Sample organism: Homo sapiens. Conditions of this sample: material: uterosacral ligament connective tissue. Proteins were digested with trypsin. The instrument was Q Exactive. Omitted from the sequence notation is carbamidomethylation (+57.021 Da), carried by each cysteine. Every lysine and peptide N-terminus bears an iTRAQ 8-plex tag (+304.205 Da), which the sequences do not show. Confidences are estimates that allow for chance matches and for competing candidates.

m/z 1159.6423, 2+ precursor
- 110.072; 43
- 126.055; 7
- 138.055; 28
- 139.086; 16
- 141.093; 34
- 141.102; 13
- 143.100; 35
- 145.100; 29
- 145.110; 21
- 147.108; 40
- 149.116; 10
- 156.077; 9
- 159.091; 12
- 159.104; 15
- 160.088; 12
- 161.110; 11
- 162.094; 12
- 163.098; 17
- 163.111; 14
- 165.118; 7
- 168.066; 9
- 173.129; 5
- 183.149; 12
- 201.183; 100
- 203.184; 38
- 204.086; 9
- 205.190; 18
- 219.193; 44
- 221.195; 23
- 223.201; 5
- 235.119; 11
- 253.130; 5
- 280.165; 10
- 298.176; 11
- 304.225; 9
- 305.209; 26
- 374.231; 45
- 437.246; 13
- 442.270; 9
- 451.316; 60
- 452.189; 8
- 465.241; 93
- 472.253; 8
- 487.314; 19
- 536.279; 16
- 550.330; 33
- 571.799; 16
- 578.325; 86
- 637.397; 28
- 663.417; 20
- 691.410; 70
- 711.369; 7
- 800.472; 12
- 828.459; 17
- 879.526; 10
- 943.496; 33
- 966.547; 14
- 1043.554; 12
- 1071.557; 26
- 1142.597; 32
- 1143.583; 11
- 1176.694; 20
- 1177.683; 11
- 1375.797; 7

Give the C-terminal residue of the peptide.
Lysine, K.

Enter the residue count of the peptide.
Number of residues: 15.

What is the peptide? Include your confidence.
CLIHDGAAPISLEWK, 99%

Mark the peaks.
465.241 = b1, 578.325 = b2, 691.410 = b3, 451.316 = y1, 110.072 = immonium H, 943.496 = b5, 550.330 = a2, 1142.597 = b8, 637.397 = y2, 305.209 = tag ion, 1071.557 = b7, 663.417 = a3, 1176.694 = y7, 828.459 = b4, 536.279 = b7 2+, 571.799 = b8 2+, 966.547 = y5, 437.246 = a1, 159.091 = immonium W, 1043.554 = a7, 800.472 = a4, 298.176 = internal PIS, 280.165 = internal PIS-H2O, 879.526 = y4, 711.369 = b11-H2O 2+, 1375.797 = y10

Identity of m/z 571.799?
The m/z 571.799 peak is b8 2+, meaning the first 8 residues (CLIHDGAA), charge 2+.

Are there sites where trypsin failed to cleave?
None present.

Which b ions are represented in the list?
b1, b2, b3, b4, b5, b7 and b8.